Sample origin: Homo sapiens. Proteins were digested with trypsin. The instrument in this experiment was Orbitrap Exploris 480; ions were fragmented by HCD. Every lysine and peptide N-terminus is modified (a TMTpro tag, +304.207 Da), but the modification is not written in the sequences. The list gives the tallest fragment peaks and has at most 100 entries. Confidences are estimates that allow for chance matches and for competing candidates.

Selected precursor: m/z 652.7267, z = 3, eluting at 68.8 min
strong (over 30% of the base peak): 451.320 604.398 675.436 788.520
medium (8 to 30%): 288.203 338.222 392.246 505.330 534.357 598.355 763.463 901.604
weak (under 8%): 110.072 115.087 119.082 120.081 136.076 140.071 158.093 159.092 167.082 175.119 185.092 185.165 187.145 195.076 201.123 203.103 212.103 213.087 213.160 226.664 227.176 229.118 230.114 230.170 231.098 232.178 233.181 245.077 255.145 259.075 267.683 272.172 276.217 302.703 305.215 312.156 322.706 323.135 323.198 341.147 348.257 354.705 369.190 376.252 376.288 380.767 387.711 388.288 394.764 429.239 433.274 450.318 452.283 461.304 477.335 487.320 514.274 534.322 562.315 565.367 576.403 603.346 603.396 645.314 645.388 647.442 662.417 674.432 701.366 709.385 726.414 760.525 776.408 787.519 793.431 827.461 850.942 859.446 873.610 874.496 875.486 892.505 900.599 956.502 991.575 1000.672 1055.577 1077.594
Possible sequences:
1. SLVALLVETQM[Oxidation]K (0.99)
Calculated monoisotopic mass: 1955.1622 Da
Share of listed intensity explained: 69%
Bonds covered: 11 of 11
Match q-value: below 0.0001
Peak identities: {"int(LV-CO)": 185.165, "int(VE-CO)": 201.123, "int(ET-CO)": 203.103, "int(TQ-H2O)": 212.103, "int(ET-H2O)": 213.087, "int(LV)": 213.160, "int(LL)": 227.176, "int(VE)": 229.118, "int(TQ)": 230.114, "int(ET)": 231.098, "tag ion": 305.215, "b1": 392.246, "y1": 451.320, "a2": 477.335, "b2-H2O": 487.320, "b2": 505.330, "y2-CH4SO": 534.357, "a3": 576.403, "y2": 598.355, "b3": 604.398, "a4": 647.442, "y3-CH4SO": 662.417, "b4": 675.436, "y3-NH3": 709.385, "y3": 726.414, "a5": 760.525, "y4-CH4SO": 763.463, "b5": 788.520, "y4": 827.461, "a6": 873.610, "y5-CH4SO": 892.505, "b6": 901.604, "y5": 956.502, "y6-CH4SO": 991.575, "b7": 1000.672, "y6": 1055.577}